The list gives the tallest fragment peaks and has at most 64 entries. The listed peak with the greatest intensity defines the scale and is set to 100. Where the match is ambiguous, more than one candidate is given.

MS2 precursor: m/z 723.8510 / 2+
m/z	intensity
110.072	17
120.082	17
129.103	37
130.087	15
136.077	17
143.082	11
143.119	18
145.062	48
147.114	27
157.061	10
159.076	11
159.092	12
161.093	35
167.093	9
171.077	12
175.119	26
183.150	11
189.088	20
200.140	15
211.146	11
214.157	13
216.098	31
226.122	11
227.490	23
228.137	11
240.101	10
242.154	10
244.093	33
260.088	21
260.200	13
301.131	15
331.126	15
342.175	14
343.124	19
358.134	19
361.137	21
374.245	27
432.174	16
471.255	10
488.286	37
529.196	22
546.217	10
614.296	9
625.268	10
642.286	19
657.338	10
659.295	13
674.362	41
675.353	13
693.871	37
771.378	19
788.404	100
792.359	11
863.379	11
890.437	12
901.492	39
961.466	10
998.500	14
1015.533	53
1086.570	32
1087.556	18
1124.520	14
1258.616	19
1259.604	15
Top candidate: TSD[+57.0215]ANINWNNLK - 90%
Explained intensity: 64%
Backbone bonds with an ion: 10 of 11
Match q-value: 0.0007
Organism: Bos taurus
Assignments: 129.10 (y(1)-H2O+); 130.09 (y(1)-NH3+); 147.11 (y(1)+); 159.09 (Imm-W); 161.09 (a(2)+); 171.08 (b(2)-H2O+); 189.09 (b(2)+); 200.14 (internal NI-CO); 216.10 (internal D[+57.0215]A-CO); 228.14 (internal NI); 244.09 (internal D[+57.0215]A); 260.09 (internal SD[+57.0215]); 260.20 (y(2)+); 301.13 (internal NW); 331.13 (internal SD[+57.0215]A); 342.18 (internal NIN); 343.12 (b(3)-H2O+); 361.14 (b(3)+); 374.25 (y(3)+); 432.17 (b(4)+); 471.26 (y(4)-NH3+); 488.29 (y(4)+); 529.20 (b(5)-NH3+); 546.22 (b(5)+); 657.34 (y(5)-NH3+); 659.30 (b(6)+); 674.36 (y(5)+); 771.38 (y(6)-NH3+); 788.40 (y(6)+); 901.49 (y(7)+); 998.50 (y(8)-NH3+); 1015.53 (y(8)+); 1086.57 (y(9)+); 1258.62 (y(10)+)

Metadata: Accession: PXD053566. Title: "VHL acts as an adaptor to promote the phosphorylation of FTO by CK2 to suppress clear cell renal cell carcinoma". Source species: Homo sapiens. For digestion, trypsin was used. Fragmentation: HCD; instrument: Q Exactive HF.